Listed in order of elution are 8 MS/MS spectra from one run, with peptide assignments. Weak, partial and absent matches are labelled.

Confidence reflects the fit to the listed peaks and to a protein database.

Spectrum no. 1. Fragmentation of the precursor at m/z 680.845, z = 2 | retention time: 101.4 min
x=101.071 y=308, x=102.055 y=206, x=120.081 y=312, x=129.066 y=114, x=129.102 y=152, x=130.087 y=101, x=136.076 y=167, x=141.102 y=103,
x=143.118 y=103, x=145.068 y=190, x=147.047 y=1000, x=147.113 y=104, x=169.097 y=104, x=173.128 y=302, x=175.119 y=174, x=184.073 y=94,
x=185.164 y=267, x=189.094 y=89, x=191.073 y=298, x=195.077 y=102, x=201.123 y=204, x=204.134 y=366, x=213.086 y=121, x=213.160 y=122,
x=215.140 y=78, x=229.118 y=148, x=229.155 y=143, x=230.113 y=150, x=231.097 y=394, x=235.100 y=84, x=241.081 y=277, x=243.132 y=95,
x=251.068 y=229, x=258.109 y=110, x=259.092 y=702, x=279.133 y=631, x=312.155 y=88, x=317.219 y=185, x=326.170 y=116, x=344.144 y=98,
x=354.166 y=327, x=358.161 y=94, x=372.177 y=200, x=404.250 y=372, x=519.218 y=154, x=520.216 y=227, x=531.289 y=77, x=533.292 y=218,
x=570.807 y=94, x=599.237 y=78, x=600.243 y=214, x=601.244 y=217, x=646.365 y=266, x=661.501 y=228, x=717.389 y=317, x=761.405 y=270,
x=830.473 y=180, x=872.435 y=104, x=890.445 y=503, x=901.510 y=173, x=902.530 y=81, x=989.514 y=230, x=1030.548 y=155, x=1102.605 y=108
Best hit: unknown

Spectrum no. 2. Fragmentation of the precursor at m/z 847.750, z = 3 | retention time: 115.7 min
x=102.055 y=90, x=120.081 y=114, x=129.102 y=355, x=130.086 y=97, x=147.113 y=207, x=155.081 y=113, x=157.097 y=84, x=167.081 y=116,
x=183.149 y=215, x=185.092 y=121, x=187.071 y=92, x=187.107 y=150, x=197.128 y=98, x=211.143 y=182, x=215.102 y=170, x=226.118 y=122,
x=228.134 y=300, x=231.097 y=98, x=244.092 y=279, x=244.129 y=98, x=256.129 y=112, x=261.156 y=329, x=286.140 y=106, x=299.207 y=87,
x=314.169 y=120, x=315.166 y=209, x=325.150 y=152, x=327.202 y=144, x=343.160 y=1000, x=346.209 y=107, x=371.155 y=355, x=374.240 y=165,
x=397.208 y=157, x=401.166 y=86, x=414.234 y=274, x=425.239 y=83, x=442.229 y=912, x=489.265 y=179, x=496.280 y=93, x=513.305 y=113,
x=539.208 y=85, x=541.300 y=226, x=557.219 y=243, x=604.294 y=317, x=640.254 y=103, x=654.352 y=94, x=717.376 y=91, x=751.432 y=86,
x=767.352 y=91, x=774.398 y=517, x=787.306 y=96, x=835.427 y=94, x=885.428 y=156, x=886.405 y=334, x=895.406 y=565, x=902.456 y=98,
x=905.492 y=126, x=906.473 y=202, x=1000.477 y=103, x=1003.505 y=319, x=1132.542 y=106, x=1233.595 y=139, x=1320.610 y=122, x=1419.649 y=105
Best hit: VDAGVVPLPGTDGETETQGIDDLNK picked at isotope +1
Estimated probability: 99%
Assigned peaks:
mz,ion
147.113,y1
261.156,y2
374.240,y3
489.265,y4
604.294,y5
717.376,y6
774.398,y7
902.456,y8
1003.505,y9
1132.542,y10
1233.595,y11
1419.649,y13
895.406,y17(2+)
1000.477,y19(2+)
215.102,b2
286.140,b3
343.160,b4
442.229,b5
541.300,b6
751.432,b8
129.102,y1-H2O
130.086,y1-NH3
244.129,y2-NH3
885.428,y8-NH3
886.405,y17-H2O(2+)
325.150,b4-H2O
187.107,a2
315.166,a4
414.234,a5
513.305,a6
155.081,int. PG
157.097,int. GV
183.149,int. PL-CO
187.071,int. DA
197.128,int. VP
211.143,int. PL
228.134,int. LN
231.097,int. ET
244.092,int. DAG
256.129,int. PGT
327.202,int. AGVV
371.155,int. PGTD
401.166,int. GIDD
557.219,int. PGTDGE
102.055,Imm-E

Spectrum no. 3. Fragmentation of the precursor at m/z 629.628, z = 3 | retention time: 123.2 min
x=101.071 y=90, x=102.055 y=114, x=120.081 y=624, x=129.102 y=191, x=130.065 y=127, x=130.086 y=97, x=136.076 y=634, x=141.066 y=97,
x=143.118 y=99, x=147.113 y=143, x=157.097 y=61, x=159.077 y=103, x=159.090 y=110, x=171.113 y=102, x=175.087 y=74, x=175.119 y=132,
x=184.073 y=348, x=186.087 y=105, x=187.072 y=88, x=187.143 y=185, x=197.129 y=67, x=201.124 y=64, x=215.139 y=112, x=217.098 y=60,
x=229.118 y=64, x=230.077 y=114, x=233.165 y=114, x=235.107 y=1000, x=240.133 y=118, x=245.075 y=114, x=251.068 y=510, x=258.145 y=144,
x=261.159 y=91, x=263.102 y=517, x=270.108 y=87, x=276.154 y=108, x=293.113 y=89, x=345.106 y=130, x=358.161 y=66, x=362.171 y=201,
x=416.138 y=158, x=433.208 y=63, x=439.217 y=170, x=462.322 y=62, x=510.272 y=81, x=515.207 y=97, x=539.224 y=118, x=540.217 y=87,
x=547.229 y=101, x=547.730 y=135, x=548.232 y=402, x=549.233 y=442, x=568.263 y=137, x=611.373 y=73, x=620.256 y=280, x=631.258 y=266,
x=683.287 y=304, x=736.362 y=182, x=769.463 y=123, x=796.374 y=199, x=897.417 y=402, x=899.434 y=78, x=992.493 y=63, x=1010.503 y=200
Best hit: DFVANDDVLTLDEYEK picked at isotope +1
Estimated probability: 98%
Assigned peaks:
mz,ion
147.113,y1
276.154,y2
439.217,y3
568.263,y4
683.287,y5
796.374,y6
897.417,y7
1010.503,y8
263.102,b2
362.171,b3
433.208,b4
129.102,y1-H2O
130.086,y1-NH3
258.145,y2-H2O
992.493,y8-H2O
235.107,a2
143.118,int. VA-CO
171.113,int. VA
186.087,int. AN
187.143,int. LT-CO
197.129,int. LT-H2O
201.124,int. LD-CO
215.139,int. LT
229.118,int. LD
230.077,int. ND
245.075,int. DE
293.113,int. EY
345.106,int. NDD
358.161,int. LDE
416.138,int. ANDD
102.055,Imm-E
120.081,Imm-F
136.076,Imm-Y

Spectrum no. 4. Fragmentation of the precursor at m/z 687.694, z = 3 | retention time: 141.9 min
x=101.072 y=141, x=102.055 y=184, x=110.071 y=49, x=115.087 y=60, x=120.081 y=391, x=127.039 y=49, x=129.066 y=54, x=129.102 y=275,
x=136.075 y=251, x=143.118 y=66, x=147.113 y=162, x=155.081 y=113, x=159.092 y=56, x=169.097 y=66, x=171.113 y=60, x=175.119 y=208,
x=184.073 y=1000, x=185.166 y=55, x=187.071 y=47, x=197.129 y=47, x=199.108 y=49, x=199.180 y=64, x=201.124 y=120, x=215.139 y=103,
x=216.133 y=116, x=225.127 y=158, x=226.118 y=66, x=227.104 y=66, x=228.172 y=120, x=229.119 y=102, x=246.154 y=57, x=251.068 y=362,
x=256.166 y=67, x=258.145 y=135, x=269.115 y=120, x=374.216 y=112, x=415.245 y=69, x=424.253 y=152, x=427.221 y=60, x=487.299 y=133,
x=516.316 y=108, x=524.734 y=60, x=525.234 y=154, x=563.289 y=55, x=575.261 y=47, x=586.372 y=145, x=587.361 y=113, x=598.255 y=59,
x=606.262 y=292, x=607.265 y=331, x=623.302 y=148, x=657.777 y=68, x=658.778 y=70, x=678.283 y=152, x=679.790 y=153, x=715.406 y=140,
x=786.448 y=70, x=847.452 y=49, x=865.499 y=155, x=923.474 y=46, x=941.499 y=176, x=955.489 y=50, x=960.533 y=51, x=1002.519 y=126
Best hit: VGLLDQLATM[+15.9949]SEAEVLAGAR picked at isotope +1
Estimated probability: 90%
Assigned peaks:
mz,ion
175.119,y1
246.154,y2
374.216,y4
487.299,y5
586.372,y6
715.406,y7
786.448,y8
1002.519,y10
129.102,a2
101.072,Imm-Q
102.055,Imm-E

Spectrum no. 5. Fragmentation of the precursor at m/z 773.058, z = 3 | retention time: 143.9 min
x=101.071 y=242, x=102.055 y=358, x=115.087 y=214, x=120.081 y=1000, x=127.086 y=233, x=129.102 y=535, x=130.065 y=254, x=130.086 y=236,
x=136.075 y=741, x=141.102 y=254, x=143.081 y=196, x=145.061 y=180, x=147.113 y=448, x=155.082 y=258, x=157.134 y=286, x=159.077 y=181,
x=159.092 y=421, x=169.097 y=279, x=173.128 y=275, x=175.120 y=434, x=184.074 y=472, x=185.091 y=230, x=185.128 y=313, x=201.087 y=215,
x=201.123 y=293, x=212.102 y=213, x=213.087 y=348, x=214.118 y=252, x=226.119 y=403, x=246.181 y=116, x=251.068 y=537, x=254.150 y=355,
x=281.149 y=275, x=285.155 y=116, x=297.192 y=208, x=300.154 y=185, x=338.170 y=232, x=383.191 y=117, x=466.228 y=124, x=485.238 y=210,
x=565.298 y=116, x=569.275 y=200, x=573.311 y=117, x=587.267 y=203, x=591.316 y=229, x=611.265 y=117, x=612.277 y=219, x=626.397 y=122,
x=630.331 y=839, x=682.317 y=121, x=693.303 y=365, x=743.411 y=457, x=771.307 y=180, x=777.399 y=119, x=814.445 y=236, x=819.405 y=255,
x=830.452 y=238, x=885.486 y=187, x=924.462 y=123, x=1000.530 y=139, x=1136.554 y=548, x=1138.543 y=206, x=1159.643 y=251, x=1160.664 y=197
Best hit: AAAAAEAEAVPAGVPDFWMTALR picked at isotope +2
Estimated probability: 80%
Assigned peaks:
mz,ion
175.120,y1
777.399,y6
924.462,y7
1136.554,y9
143.081,b2
214.118,b3
285.155,b4
485.238,b6
573.311,y5-H2O
115.087,a2
226.119,int. PAG
254.150,int. GVP
300.154,int. EAV
102.055,Imm-E
120.081,Imm-F
159.092,Imm-W

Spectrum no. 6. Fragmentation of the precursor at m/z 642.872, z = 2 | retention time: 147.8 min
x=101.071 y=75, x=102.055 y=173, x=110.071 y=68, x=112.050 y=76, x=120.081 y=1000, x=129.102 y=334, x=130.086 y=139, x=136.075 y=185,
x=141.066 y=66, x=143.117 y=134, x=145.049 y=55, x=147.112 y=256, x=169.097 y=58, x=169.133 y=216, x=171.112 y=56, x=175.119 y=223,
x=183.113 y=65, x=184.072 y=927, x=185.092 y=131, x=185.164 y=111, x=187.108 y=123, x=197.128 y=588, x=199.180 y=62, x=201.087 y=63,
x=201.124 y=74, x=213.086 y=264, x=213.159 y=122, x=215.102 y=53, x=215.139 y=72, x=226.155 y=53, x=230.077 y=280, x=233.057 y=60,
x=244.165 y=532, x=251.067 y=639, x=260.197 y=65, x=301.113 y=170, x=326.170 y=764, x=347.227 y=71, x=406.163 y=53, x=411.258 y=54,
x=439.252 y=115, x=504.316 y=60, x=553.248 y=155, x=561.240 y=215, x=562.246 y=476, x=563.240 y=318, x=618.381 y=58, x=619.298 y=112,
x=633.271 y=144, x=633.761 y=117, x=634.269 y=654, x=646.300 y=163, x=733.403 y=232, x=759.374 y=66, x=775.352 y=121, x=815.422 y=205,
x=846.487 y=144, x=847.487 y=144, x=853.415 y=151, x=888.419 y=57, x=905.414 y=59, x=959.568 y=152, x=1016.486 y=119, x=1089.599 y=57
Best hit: [+26.0157]-LGELLDTVASLK
Estimated probability: 85%
Assigned peaks:
mz,ion
147.112,y1
260.197,y2
347.227,y3
618.381,y6
733.403,y7
846.487,y8
959.568,y9
197.128,b2
326.170,b3
439.252,b4
129.102,y1-H2O
130.086,y1-NH3
169.133,a2
411.258,a4
102.055,Imm-E
847.487,y8+i

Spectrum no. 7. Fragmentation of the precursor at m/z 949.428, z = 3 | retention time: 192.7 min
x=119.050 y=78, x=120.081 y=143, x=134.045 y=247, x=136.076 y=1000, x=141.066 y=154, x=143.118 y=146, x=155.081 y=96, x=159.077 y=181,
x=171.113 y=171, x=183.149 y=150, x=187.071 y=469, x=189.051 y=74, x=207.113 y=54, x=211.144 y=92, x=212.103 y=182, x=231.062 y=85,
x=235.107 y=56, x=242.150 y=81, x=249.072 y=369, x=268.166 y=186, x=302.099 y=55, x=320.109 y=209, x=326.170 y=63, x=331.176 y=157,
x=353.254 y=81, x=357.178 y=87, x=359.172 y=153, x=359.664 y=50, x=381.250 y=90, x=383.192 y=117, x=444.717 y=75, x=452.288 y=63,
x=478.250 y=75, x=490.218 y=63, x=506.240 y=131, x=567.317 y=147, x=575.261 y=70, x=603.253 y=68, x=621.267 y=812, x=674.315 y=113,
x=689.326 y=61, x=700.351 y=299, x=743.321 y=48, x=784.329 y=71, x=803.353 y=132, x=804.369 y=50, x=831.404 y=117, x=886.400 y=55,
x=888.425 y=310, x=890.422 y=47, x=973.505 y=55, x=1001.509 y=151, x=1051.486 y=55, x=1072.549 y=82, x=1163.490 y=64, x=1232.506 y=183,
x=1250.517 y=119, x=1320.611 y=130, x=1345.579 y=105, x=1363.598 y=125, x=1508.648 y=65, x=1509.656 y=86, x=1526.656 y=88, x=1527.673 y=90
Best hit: YAGEGPVETSGDSLYPGGFFDPLGLADD
Estimated probability: 90%
Assigned peaks:
mz,ion
134.045,y1
249.072,y2
320.109,y3
490.218,y5
700.351,y7
1320.611,y13
235.107,b2
674.315,b7
803.353,b8
1163.490,b12
1250.517,b13
1363.598,b14
1526.656,b15
231.062,y2-H2O
302.099,y3-H2O
886.400,b9-H2O
1232.506,b13-H2O
1345.579,b14-H2O
1508.648,b15-H2O
207.113,a2
143.118,int. LG-CO
155.081,int. GP
159.077,int. GE-CO
171.113,int. LG
183.149,int. PL-CO
187.071,int. GE
211.144,int. PL
212.103,int. PGG
242.150,int. GLA
268.166,int. PLG
326.170,int. PVE
357.178,int. GLAD
359.172,int. PGGF
381.250,int. PLGL
383.192,int. EGPV
452.288,int. PLGLA
506.240,int. PGGFF
567.317,int. PLGLAD
621.267,int. PGGFFD
120.081,Imm-F
136.076,Imm-Y
1509.656,b15-H2O+i

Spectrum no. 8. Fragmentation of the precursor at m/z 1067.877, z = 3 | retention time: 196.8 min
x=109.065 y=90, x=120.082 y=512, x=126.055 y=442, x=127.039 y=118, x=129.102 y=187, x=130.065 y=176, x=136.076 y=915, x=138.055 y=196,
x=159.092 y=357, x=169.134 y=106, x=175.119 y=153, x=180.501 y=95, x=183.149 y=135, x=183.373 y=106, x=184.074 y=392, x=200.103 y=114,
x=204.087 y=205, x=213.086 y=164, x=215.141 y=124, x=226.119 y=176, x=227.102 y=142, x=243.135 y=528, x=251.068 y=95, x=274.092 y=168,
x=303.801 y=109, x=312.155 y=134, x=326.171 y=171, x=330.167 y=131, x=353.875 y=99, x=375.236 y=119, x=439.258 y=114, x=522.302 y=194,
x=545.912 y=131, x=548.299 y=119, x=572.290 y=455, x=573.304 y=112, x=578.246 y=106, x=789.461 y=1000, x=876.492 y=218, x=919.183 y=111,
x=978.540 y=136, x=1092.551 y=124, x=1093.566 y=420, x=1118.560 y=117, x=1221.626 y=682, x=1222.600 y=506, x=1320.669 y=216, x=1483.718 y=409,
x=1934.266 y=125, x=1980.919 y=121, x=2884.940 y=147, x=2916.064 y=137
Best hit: IEISELPDLLWSYSAYVEDTSPAVFISR picked at isotope +1
Estimated probability: 85%
Assigned peaks:
mz,ion
175.119,y1
375.236,y3
522.302,y4
789.461,y7
876.492,y8
1092.551,y10
1221.626,y11
1320.669,y12
1483.718,y13
243.135,b2
572.290,b5
215.141,a2
213.086,int. PD
312.155,int. EIS-H2O
326.171,int. LPD
330.167,int. EIS
120.082,Imm-F
136.076,Imm-Y
159.092,Imm-W

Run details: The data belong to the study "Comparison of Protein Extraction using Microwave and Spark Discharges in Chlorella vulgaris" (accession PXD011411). In terms of species, the sample is from Chlorella vulgaris. Pellets bead-homogenised in TRIS/NaCl/TCEP buffer with CHAPS rinse; acetone precipitation, TCEP reduction, iodoacetamide alkylation, trypsin digestion, C18 stage-tip desalting; nano-LC reversed-phase C18 245 min gradient on Q Exactive, DDA Top10 HCD, label-free. Recorded for this sample: material: whole cells; treatment: spark discharge; extract: pellet; time: directly processed. The proteins underwent trypsin digestion. Acquisition details: instrument Q Exactive, fragmentation HCD.